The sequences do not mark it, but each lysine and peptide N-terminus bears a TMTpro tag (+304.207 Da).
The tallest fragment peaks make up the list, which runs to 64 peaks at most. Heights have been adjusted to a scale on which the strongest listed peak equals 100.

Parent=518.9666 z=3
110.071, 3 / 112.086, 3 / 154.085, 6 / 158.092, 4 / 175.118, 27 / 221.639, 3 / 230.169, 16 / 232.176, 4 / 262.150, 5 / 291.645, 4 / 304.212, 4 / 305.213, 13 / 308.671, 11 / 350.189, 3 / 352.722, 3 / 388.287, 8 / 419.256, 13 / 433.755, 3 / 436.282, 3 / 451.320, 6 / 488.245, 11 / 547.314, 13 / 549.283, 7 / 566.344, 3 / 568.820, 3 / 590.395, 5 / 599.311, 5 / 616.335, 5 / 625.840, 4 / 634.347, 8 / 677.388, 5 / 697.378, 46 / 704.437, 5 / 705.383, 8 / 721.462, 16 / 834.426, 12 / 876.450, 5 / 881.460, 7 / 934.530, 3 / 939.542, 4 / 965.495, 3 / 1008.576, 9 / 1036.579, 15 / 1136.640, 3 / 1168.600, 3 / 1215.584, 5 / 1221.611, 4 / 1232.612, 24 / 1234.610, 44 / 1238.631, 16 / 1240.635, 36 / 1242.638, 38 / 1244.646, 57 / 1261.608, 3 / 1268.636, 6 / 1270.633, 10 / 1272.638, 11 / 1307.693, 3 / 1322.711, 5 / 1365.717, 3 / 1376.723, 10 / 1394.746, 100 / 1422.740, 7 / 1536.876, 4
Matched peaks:
* 112.086 = immonium R-NH3
* 158.092 = y1-NH3
* 175.118 = y1
* 304.212 = y2++
* 305.213 = whole tag
* 352.722 = y3-NH3++
* 419.256 = b1
* 547.314 = b2
* 568.820 = y7++
* 590.395 = y2-NH3
* 616.335 = b3-H2O
* 634.347 = b3
* 677.388 = a4
* 704.437 = y3-NH3
* 705.383 = b4
* 721.462 = y3
* 834.426 = b5
* 1008.576 = y6
* 1136.640 = y7
ID: NQSAENKR
Match confidence: high, 99%
Close rivals: nothing close
Chemical formula: C52[13C]14H113N17[15N]4O21
Precursor error: +0.6 ppm
Share of listed intensity explained: 21%
Backbone bonds with an ion: 7 of 7
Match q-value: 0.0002

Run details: The analysed material came from Mus musculus. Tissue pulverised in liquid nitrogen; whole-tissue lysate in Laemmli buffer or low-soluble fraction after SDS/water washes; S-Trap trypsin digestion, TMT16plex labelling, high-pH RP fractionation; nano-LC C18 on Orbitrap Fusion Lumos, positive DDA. The sample: strain: C57BL/6J; genotype: wild type; mixed in run: ages 6, 15, 24 and 30 months. Proteins were subjected to digestion with trypsin. Instrument = Orbitrap Fusion Lumos.